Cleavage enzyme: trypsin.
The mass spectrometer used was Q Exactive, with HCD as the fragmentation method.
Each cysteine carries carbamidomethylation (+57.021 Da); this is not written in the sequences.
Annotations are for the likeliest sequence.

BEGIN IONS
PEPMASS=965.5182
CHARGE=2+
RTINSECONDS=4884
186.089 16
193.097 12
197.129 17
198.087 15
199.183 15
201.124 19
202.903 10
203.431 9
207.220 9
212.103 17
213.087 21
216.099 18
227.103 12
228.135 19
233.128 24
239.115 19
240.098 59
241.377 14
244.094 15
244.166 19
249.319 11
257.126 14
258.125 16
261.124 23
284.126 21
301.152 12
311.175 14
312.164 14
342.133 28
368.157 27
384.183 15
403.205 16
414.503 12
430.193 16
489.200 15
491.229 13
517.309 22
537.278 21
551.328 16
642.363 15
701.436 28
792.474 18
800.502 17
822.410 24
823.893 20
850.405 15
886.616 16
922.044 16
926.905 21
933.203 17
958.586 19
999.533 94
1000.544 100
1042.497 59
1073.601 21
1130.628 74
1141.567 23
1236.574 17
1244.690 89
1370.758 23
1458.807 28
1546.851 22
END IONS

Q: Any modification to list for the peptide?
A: No, nothing to report.

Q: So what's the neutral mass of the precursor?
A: 1929.022 Da, from (m/z − 1.00728) × 2.

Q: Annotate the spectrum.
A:
b2-18: 239.115
b2-17: 240.098
b2: 257.126
b3-17: 368.157
y4: 517.309
y6: 701.436
y7: 800.502
y9: 1073.601
y10: 1130.628
y11: 1244.690
y13: 1458.807

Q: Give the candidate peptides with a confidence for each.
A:
  QQQSTLNGSWVALLQTR (0.90)

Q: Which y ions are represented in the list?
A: y4, y6, y7, y9, y10, y11 and y13.

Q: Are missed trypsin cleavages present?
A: No, none.

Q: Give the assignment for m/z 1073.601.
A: m/z 1073.601 is assigned as y9, that is, the last 9 residues (SWVALLQTR), charge 1+.